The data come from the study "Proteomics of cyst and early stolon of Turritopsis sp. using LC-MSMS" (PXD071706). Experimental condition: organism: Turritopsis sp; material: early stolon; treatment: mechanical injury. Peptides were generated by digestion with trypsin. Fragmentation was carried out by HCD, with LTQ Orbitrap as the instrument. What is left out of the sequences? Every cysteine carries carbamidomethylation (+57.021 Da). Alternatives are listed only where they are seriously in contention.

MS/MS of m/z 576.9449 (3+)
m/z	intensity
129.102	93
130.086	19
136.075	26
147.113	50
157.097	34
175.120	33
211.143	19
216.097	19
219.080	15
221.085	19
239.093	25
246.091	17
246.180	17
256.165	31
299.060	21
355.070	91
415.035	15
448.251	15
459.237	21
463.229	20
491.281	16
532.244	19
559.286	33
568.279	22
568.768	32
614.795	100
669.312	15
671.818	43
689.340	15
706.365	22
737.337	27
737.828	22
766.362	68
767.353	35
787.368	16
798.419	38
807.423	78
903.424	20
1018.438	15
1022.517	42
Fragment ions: nothing assigned
Rank 1: none found
Precursor neutral mass: 1727.813 Da